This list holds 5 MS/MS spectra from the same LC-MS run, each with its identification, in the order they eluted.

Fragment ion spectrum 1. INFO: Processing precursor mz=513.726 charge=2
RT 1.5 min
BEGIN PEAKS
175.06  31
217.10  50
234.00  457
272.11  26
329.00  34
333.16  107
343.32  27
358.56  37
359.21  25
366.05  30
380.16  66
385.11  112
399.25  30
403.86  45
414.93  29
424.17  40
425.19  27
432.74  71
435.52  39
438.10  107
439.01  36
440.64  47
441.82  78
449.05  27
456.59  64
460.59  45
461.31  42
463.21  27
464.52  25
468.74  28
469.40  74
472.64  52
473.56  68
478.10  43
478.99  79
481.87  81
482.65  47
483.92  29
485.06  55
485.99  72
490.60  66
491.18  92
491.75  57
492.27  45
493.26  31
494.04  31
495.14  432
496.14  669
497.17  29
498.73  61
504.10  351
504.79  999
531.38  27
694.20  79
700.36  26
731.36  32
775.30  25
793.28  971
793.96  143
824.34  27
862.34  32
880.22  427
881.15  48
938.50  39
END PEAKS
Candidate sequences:
#1 DSGRDYVSQ, probability 95%
Modifications: none | Cleavages seen: 5 of 8 | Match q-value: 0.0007
Assigned peaks: [(504.79, "p-H2O++"), (793.28, "b(7)"), (496.14, "y(4)"), (234.00, "y(2)"), (880.22, "b(8)"), (333.16, "y(3)"), (694.20, "b(6)"), (217.10, "y(2)-NH3"), (881.15, "b(8) M+1"), (478.10, "y(4)-H2O"), (862.34, "b(8)-H2O"), (175.06, "a(2)"), (497.17, "y(4) M+1"), (824.34, "y(7)"), (775.30, "b(7)-H2O")]

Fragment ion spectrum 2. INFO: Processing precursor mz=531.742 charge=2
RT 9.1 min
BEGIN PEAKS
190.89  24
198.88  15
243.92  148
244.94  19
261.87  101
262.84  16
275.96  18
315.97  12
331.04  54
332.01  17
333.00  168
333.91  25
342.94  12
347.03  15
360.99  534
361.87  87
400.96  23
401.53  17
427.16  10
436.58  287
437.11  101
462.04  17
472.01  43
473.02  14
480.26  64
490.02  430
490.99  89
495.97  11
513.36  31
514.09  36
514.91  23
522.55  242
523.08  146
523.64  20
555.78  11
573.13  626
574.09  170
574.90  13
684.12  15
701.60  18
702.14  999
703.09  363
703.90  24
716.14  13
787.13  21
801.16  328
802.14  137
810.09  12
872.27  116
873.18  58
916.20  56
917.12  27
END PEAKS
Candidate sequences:
#1 CSAVEPEAEK, probability 99%
Modifications: none | Cleavages seen: 8 of 9 | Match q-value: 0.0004
Assigned peaks: [(702.14, "y(6)"), (573.13, "y(5)"), (360.99, "b(4)"), (490.02, "b(5)"), (703.09, "y(6) M+1"), (801.16, "y(7)"), (436.58, "y(8)++"), (522.55, "p-H2O++"), (574.09, "y(5) M+1"), (333.00, "a(4)"), (243.92, "b(3)-H2O"), (802.14, "y(7) M+1"), (872.27, "y(8)"), (261.87, "b(3)"), (490.99, "b(5) M+1"), (361.87, "b(4) M+1"), (480.26, "y(9)++"), (873.18, "y(8) M+1"), (916.20, "b(9)"), (472.01, "b(5)-H2O"), (917.12, "b(9) M+1"), (190.89, "b(2)"), (400.96, "y(7)++"), (787.13, "b(8)"), (275.96, "y(2)"), (347.03, "y(3)"), (473.02, "b(5)-H2O M+1"), (716.14, "b(7)")]

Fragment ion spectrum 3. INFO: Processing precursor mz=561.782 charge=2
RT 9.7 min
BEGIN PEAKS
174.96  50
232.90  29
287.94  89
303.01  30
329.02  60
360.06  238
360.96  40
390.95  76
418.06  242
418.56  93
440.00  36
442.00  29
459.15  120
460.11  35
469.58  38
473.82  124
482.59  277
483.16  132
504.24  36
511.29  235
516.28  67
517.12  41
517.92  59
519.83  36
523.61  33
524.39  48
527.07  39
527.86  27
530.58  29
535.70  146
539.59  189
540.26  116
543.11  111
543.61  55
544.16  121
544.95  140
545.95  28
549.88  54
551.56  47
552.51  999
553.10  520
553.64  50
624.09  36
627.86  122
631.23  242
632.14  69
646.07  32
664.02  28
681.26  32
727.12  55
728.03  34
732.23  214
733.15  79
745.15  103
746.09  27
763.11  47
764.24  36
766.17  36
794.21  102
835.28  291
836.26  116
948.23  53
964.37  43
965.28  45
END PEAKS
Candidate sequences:
#1 TGECTATVGKR, probability 99%
Modifications: none | Cleavages seen: 9 of 10 | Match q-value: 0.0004
Assigned peaks: [(552.51, "p-H2O++"), (835.28, "y(8)"), (482.59, "y(9)++"), (631.23, "y(6)"), (418.06, "y(8)++"), (360.06, "y(3)"), (511.29, "y(10)++"), (732.23, "y(7)"), (459.15, "y(4)"), (836.26, "y(8) M+1"), (543.11, "y(5)-NH3"), (745.15, "b(8)-H2O"), (287.94, "b(3)"), (733.15, "y(7) M+1"), (390.95, "b(4)"), (632.14, "y(6) M+1"), (948.23, "b(10)"), (174.96, "y(1)"), (763.11, "b(8)"), (964.37, "y(9)"), (360.96, "y(3) M+1"), (460.11, "y(4) M+1"), (646.07, "b(7)-H2O"), (303.01, "y(2)"), (664.02, "b(7)"), (746.09, "b(8)-H2O M+1")]

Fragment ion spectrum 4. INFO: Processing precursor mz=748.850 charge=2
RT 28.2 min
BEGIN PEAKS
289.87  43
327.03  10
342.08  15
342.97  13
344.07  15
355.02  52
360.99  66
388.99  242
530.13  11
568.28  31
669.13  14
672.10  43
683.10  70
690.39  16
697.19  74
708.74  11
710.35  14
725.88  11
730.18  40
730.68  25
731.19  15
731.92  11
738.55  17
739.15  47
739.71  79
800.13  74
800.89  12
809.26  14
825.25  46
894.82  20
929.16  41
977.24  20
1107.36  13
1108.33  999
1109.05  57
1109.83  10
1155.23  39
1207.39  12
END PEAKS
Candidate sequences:
#1 GECVPGEQEPEPIL, probability 90%
Modifications: none | Cleavages seen: 6 of 13 | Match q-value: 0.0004
Assigned peaks: [(1108.33, "y(10)"), (388.99, "b(4)"), (739.71, "p-H2O++"), (697.19, "y(6)"), (800.13, "b(8)"), (360.99, "a(4)"), (825.25, "y(7)"), (672.10, "b(7)"), (289.87, "b(3)"), (929.16, "b(9)"), (1155.23, "b(11)"), (568.28, "y(5)"), (342.08, "y(3)")]

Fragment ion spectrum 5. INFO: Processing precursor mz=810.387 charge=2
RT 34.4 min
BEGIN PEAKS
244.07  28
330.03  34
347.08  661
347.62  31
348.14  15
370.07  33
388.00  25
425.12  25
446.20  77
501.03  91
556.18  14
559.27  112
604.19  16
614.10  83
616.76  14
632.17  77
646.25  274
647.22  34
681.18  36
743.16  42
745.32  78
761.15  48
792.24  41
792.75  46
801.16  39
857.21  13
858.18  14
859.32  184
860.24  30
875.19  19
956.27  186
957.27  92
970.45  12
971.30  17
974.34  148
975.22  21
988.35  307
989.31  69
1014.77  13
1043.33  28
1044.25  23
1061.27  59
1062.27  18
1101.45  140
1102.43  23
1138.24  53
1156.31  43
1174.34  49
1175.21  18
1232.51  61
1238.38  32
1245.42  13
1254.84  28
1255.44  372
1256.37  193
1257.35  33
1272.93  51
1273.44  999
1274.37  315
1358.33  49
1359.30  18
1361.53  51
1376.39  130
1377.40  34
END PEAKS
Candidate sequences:
#1 EEEMLENVSLVCPK, probability 99%
Modifications: none | Cleavages seen: 11 of 13 | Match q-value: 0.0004
Assigned peaks: [(1273.44, "b(11)"), (347.08, "y(3)"), (1255.44, "b(11)-H2O"), (1274.37, "b(11) M+1"), (988.35, "y(9)"), (646.25, "y(6)"), (1256.37, "b(11)-H2O M+1"), (956.27, "b(8)-H2O"), (859.32, "y(8)"), (974.34, "b(8)"), (1101.45, "y(10)"), (1376.39, "b(12)"), (559.27, "y(5)"), (501.03, "b(4)-H2O"), (614.10, "b(5)-H2O"), (745.32, "y(7)"), (632.17, "b(5)"), (446.20, "y(4)"), (989.31, "y(9) M+1"), (1232.51, "y(11)"), (1061.27, "b(9)"), (1361.53, "y(12)"), (1174.34, "b(10)"), (761.15, "b(6)"), (1156.31, "b(10)-H2O"), (743.16, "b(6)-H2O"), (801.16, "p-H2O++"), (681.18, "y(12)++"), (330.03, "y(3)-NH3"), (647.22, "y(6) M+1"), (1377.40, "b(12) M+1"), (370.07, "b(3)-H2O"), (860.24, "y(8) M+1"), (244.07, "y(2)"), (1043.33, "b(9)-H2O"), (388.00, "b(3)"), (1102.43, "y(10) M+1"), (975.22, "b(8) M+1"), (875.19, "b(7)"), (1175.21, "b(10) M+1"), (1062.27, "b(9) M+1"), (858.18, "b(7)-NH3"), (857.21, "b(7)-H2O")]

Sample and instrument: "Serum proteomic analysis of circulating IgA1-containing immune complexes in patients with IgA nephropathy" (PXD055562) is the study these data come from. The specimen is from Homo sapiens. Digest: trypsin. Data were collected on LTQ Orbitrap Velos. Fragment m/z values are accurate only to about 0.5.